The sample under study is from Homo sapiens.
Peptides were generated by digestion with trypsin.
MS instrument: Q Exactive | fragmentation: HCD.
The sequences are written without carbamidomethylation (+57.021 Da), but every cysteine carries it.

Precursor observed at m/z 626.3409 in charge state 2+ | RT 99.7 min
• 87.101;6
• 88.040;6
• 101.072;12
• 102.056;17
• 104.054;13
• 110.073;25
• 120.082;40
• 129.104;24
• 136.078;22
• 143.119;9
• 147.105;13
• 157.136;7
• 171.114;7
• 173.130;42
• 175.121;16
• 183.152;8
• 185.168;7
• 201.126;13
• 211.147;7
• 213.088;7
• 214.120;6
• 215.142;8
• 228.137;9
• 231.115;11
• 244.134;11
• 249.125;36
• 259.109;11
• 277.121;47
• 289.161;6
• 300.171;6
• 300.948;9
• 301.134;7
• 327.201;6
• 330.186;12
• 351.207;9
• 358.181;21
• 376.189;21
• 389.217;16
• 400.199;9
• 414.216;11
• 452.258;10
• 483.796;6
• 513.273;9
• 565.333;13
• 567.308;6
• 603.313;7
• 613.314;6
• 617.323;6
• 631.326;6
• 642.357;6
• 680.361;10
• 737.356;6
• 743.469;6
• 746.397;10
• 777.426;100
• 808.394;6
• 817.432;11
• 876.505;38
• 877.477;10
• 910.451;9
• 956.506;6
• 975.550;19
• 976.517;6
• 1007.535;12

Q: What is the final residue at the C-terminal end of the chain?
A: The residue is lysine (K).

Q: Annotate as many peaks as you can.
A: 88.04 Imm-D | 102.06 a1 | 120.08 Imm-F | 129.10 y1-H2O | 213.09 int(PD) | 215.14 int(LT) | 249.13 a2 | 259.11 b2-H2O | 277.12 b2 | 351.21 y3 | 358.18 b3-H2O | 376.19 b3 | 389.22 y7++ | 452.26 y4 | 565.33 y5 | 617.32 p-H2O++ | 680.36 y6 | 777.43 y7 | 876.51 y8 | 975.55 y9

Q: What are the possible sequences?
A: EFVVPDLTGFK, probability 0.99

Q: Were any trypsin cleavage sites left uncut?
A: Zero missed sites.

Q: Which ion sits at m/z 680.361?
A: m/z 680.361 corresponds to y6, i.e. the last 6 residues (DLTGFK), charge 1+.